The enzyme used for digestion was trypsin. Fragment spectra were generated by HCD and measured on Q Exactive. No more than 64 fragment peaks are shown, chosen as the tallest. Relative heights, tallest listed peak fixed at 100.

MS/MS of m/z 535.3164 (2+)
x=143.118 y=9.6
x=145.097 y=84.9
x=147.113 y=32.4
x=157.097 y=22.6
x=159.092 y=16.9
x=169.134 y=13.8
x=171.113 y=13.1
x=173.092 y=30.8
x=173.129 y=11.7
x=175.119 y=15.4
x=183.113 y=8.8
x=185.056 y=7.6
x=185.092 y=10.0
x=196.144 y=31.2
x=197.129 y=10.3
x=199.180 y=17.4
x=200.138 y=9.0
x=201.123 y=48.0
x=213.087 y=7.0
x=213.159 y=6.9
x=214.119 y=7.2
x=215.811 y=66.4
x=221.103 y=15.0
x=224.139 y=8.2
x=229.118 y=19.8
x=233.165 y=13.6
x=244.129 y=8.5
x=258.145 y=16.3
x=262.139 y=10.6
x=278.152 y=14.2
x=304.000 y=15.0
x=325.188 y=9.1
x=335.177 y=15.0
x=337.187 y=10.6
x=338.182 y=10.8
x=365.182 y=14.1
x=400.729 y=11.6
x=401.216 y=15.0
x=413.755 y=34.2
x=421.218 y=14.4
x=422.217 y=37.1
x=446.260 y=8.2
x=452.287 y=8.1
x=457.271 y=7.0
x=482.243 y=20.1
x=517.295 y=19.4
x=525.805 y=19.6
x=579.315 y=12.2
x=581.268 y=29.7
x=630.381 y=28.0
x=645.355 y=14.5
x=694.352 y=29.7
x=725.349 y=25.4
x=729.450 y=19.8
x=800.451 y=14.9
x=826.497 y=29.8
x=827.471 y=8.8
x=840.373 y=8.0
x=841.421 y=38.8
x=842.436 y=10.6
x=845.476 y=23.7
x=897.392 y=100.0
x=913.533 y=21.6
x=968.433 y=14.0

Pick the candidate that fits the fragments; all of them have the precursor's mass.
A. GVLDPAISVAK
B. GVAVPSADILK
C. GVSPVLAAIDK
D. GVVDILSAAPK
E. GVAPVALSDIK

C
Tally of matched b and y ions: 6 for A, 4 for B, 12 for C, 4 for D and 5 for E.

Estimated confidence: 99%
Labelled peaks: 147.11 -> y1, 157.10 -> b2, 244.13 -> b3, 262.14 -> y2, 413.76 -> y8++, 446.26 -> y4, 457.27 -> y9++, 517.30 -> y5, 630.38 -> y6, 729.45 -> y7, 826.50 -> y8, 913.53 -> y9
Probable second peptide in the scan: TAGDGWFGMK [z=2] - 173.09 -> b2, 278.15 -> y2, 335.18 -> y3, 482.24 -> y4, 840.37 -> y7, 897.39 -> y8, 968.43 -> y9